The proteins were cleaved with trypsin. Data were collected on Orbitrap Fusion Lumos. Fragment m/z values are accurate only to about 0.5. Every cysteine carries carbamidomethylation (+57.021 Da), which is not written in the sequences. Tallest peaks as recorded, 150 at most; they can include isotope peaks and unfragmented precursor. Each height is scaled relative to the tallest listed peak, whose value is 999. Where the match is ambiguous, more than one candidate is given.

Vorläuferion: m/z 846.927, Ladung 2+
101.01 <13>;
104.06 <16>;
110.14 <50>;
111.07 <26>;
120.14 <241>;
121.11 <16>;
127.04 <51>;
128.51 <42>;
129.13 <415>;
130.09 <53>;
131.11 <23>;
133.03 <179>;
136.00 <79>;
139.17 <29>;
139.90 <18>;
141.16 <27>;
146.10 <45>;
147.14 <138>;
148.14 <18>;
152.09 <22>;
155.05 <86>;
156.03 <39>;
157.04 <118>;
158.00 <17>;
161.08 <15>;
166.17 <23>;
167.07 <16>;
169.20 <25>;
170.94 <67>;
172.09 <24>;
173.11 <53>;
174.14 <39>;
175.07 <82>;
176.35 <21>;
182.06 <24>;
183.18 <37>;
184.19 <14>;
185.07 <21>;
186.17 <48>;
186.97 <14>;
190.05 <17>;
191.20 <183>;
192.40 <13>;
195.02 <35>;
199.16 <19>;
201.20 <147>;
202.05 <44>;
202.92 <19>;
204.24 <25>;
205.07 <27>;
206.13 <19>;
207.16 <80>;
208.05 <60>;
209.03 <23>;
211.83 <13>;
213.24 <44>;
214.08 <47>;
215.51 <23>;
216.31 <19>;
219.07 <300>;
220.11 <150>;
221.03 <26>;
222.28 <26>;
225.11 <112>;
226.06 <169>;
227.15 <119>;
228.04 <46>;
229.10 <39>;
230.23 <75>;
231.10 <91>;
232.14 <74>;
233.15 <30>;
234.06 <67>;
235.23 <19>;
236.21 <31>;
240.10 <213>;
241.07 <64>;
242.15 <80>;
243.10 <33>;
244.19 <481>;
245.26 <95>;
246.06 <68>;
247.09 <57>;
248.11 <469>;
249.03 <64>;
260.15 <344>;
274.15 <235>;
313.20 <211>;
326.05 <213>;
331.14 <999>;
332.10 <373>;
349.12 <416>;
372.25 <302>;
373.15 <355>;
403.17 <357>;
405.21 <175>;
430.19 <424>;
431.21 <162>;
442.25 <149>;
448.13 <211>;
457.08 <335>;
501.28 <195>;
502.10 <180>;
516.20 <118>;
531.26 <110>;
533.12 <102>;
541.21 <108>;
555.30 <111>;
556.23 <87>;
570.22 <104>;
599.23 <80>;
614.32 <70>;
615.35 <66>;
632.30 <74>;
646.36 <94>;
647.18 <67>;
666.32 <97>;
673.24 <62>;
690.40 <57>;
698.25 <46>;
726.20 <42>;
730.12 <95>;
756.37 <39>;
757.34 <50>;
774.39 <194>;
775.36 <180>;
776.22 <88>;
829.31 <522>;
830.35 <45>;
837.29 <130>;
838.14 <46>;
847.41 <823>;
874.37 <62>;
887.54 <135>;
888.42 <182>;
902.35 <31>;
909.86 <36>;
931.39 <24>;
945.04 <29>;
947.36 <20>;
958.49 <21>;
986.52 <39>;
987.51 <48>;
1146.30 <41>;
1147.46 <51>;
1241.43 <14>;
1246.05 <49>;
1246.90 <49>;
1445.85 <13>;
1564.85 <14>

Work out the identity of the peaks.
129.13 [y1-H2O], 133.03 [a1], 147.14 [y1], 226.06 [y2-H2O], 244.19 [y2], 248.11 [b2], 331.14 [b3-H2O], 349.12 [b3], 372.25 [y3], 430.19 [b4-H2O], 431.21 [b4-H2O 13C], 448.13 [b4], 501.28 [y4], 756.37 [y6-H2O], 757.34 [y6-NH3], 774.39 [y6], 887.54 [y7], 986.52 [y8]

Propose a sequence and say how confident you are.
CSTVVCVICLEKPK (99%)

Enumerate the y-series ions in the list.
y1, y2, y3, y4, y6, y7 and y8.

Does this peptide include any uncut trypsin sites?
It has none.

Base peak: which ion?
m/z 331.14 is labelled b3-H2O, which refers to the first 3 residues (CST), charge 1+ after loss of water.

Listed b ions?
b2, b3 and b4.